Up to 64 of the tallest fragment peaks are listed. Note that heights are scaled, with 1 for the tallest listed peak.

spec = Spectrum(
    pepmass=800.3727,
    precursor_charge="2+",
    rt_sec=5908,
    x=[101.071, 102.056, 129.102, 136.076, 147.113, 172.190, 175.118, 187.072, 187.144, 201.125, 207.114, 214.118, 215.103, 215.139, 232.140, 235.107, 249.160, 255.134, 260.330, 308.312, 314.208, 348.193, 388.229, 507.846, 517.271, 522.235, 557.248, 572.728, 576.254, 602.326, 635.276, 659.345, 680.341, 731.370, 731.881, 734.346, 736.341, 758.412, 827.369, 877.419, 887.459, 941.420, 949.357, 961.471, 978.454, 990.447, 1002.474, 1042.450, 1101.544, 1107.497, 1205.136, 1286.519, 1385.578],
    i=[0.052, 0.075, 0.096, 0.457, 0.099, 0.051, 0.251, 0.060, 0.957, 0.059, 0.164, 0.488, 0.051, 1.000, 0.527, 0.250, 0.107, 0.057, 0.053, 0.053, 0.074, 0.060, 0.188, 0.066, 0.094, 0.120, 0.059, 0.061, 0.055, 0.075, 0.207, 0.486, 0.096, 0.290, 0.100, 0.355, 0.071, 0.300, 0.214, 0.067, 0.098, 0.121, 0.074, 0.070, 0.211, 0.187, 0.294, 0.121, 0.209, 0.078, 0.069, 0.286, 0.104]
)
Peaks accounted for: 215.139: b(2), 187.144: a(2), 232.140: y(2), 214.118: int(GVG), 136.076: immonium Y, 1286.519: y(11), 175.118: y(1), 827.369: y(7), 978.454: y(9)-CH4SO, 388.229: y(4), 941.420: y(8), 1042.450: y(9), 1385.578: y(12), 680.341: y(6), 517.271: y(5), 1107.497: y(10)-CH4SO, 102.056: immonium E, 314.208: b(3), 877.419: y(8)-CH4SO, 187.072: int(EG), 215.103: int(VD)
Peptide candidates: {"TLVDETNM(+15.99)YEGVGR": 0.99}
Modified residues: oxidation on M8
Formula: C66H106N18O26S
Precursor error: +3.9 ppm
Share of listed intensity explained: 56%
Bonds covered: 10 of 13
From protein: Prefoldin subunit 1 (PFDN1, O60925)
Protein's organism: Homo sapiens

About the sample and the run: Organism(s): Homo sapiens. Fragmentation | HCD.